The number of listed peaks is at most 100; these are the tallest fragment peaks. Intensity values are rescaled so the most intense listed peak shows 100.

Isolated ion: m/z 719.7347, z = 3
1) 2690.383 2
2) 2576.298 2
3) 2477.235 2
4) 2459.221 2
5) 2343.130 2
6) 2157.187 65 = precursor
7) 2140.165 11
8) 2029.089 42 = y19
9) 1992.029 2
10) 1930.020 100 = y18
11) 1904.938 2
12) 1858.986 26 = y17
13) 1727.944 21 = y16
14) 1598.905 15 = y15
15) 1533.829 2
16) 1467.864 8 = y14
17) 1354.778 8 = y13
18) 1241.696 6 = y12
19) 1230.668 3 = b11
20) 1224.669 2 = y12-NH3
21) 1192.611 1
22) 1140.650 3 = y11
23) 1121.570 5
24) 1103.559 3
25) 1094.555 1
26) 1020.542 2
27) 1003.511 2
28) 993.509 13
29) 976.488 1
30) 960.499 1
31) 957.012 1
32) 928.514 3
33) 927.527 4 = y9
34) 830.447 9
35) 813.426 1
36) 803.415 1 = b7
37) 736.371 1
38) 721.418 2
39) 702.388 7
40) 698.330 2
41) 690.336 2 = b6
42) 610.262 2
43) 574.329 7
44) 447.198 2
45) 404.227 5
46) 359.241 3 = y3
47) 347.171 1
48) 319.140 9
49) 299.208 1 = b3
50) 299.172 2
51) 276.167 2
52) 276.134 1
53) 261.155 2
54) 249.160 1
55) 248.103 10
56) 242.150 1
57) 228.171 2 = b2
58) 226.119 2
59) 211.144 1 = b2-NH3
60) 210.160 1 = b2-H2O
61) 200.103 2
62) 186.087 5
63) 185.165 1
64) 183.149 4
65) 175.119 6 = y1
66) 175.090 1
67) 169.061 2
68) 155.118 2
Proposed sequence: KVAMEMLLTGRPITAGEALR, probability 99%
PTMs: none | Molecular formula: C93H165N27O27S2 | Matched intensity: 69% | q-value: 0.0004 | Source protein: Enoyl-CoA hydratase domain-containing protein 3, mitochondrial (NEMVEDRAFT_v1g174800, A7SVJ4) | Location: 185-204 | Protein's organism: Nematostella vectensis | Precursor neutral mass: 2156.182 Da

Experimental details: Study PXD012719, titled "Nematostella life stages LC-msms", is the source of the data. Organism(s): Nematostella vectensis. Digestion: trypsin. Instrument for these spectra: Q Exactive. These are deconvoluted peaks, so an ion of higher charge, the precursor included, can appear at its 1+ m/z.